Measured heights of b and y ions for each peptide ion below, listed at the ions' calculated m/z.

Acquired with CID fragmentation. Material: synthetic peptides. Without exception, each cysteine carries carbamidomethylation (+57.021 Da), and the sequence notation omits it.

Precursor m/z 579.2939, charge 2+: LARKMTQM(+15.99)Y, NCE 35
182.081	6	y1
185.128	3	b2
235.166	1	b4++
300.686	1	b5++
329.117	49	y2
341.230	24	b3
351.210	3	b6++
409.183	2	y6++
415.239	19	b7++
457.175	67	y3
469.325	28	b4
487.233	17	y7++
488.757	100	b8++
522.752	12	y8++
558.223	24	y4
600.365	49	b5
689.263	5	y5
701.413	29	b6
817.358	17	y6
829.471	74	b7
973.459	4	y7
976.507	2	b8
1044.496	1	y8

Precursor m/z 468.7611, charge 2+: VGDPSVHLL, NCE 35
132.102	1	y1
157.097	10	b2
241.160	1	y4++
245.186	3	y2
272.124	55	b3
333.203	26	y6++
346.672	2	b7++
369.177	2	b4
382.245	15	y3
390.716	36	y7++
403.214	19	b8++
419.227	1	y8++
456.209	1	b5
481.313	3	y4
555.277	7	b6
568.345	7	y5
665.398	100	y6
692.336	5	b7
780.425	25	y7
805.420	4	b8
837.446	21	y8

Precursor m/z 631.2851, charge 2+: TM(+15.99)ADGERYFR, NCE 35
249.090	2	b2
320.127	1	b3
322.187	1	y2
385.701	1	y5++
389.163	1	b7++
414.212	100	y6++
435.154	5	b4
470.695	1	b8++
471.725	2	y7++
485.251	5	y3
492.176	1	b5
507.244	3	y8++
544.229	1	b9++
580.761	1	y9++
641.352	7	y4
770.394	1	y5
777.320	2	b7
827.416	10	y6
940.383	1	b8
942.443	1	y7
1013.480	1	y8
1087.451	6	b9
1160.515	1	y9

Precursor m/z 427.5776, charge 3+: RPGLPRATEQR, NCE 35
127.584	1	b2++
152.092	1	y2++
156.095	1	b3++
175.119	7	y1
216.614	1	y3++
254.161	3	b2
261.163	1	b5++
267.138	3	y4++
302.656	1	y5++
303.178	89	y2
311.183	6	b3
339.214	15	b6++
374.732	2	b7++
424.267	1	b4
432.220	2	y3
485.775	1	y8++
489.778	96	b9++
514.286	8	y9++
521.319	1	b5
533.268	9	y4
553.807	31	b10++
562.812	100	y10++
604.305	13	y5
748.458	1	b7
760.406	1	y6
849.505	1	b8
857.459	1	y7
970.543	1	y8
1027.564	1	y9
1106.607	1	b10
1124.617	1	y10

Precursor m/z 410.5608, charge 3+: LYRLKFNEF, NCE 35
166.086	30	y1
217.132	1	b3++
273.674	1	b4++
277.155	6	b2
295.129	1	y2
337.721	3	b5++
342.671	1	y5++
399.213	13	y6++
411.255	1	b6++
433.256	4	b3
468.277	10	b7++
477.264	4	y7++
532.798	100	b8++
546.340	2	b4
556.240	1	y4
558.795	14	y8++
674.435	1	b5
684.335	1	y5
797.419	1	y6
821.503	1	b6
935.546	1	b7
953.520	1	y7

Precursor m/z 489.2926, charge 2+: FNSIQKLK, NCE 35
147.113	6	y1
260.197	11	y2
262.119	39	b2
315.221	1	y5++
349.151	9	b3
358.737	5	y6++
359.698	1	b6++
388.292	14	y3
415.758	36	y7++
416.240	36	b7++
462.235	20	b4
516.350	25	y4
590.293	5	b5
629.434	21	y5
716.466	100	y6
718.388	8	b6
830.509	11	y7
831.472	36	b7

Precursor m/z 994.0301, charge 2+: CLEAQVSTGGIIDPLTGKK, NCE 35
332.229	3	y3
403.165	7	b3
433.277	5	y4
474.202	7	b4
546.361	1	y5
600.353	2	y12++
602.260	5	b5
643.414	100	y6
701.329	8	b6
757.433	4	y15++
758.441	12	y7
788.361	5	b7
857.473	7	y17++
871.525	10	y8
889.408	5	b8
914.015	3	y18++
946.430	3	b9
984.609	1	y9
1003.451	3	b10
1041.630	6	y10
1098.652	19	y11
1116.535	12	b11
1199.699	14	y12
1229.620	6	b12
1286.731	30	y13
1344.646	25	b13
1385.800	15	y14
1441.699	2	b14
1513.858	4	y15
1584.896	4	y16
1712.852	1	b17

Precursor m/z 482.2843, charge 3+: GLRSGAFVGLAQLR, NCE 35
171.113	3	b2
175.119	7	y1
207.627	1	b4++
208.634	1	y3++
236.137	1	b5++
244.153	3	y4++
288.203	21	y2
300.695	15	y5++
327.214	3	b3
329.206	26	y6++
345.190	7	b7++
378.740	24	y7++
394.724	80	b8++
414.246	6	b4
416.262	55	y3
423.235	36	b9++
452.274	4	y8++
471.267	11	b5
487.299	63	y4
515.296	49	b11++
516.303	33	y10++
542.305	3	b6
579.325	33	b12++
600.383	29	y5
635.867	14	b13++
657.404	100	y6
689.373	30	b7
694.412	1	y13++
756.473	4	y7
788.441	27	b8
845.463	22	b9
903.541	1	y8
958.547	1	b10
1029.584	1	b11
1031.600	1	y10
1157.643	1	b12

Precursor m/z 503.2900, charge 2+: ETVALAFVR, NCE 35
175.119	3	y1
231.098	3	b2
246.650	1	y4++
274.187	16	y2
303.192	1	y5++
330.166	3	b3
338.711	2	y6++
388.245	5	y7++
401.203	5	b4
421.256	53	y3
492.293	100	y4
514.287	4	b5
585.324	5	b6
605.377	26	y5
676.414	23	y6
732.393	2	b7
775.482	10	y7
831.461	2	b8
876.530	1	y8

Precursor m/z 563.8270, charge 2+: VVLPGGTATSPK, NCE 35
199.144	19	b2
244.166	1	y2
312.228	24	b3
331.179	1	y7++
331.198	1	y3
408.217	31	y9++
432.245	1	y4
464.759	75	y10++
466.302	1	b5
503.282	1	y5
514.293	1	y11++
523.324	1	b6
604.330	1	y6
624.372	1	b7
661.352	1	y7
695.409	1	b8
718.373	2	y8
796.456	1	b9
815.426	100	y9
883.488	1	b10
928.510	14	y10
980.541	1	b11
1027.578	1	y11

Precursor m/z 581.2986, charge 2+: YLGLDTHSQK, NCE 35
275.171	2	y2
277.155	22	b2
300.659	1	y5++
334.176	15	b3
358.172	2	y6++
362.203	9	y3
414.714	2	y7++
443.225	67	y8++
444.217	2	b8++
447.260	3	b4
499.262	3	y4
499.767	28	y9++
562.287	8	b5
600.310	14	y5
663.335	1	b6
715.337	35	y6
800.394	7	b7
828.421	9	y7
885.442	100	y8
887.426	16	b8
998.527	3	y9
1015.484	7	b9

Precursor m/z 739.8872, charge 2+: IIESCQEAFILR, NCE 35
227.175	17	b2
288.203	33	y2
356.218	10	b3
401.287	51	y3
443.250	10	b4
518.766	9	y8++
548.355	47	y4
562.282	5	y9++
603.281	13	b5
619.393	50	y5
626.803	86	y10++
683.345	26	y11++
731.339	22	b6
748.435	44	y6
860.382	16	b7
876.494	52	y7
931.419	22	b8
1036.524	53	y8
1078.487	28	b9
1123.556	100	y9
1191.571	26	b10
1252.599	92	y10
1304.656	18	b11
1365.683	1	y11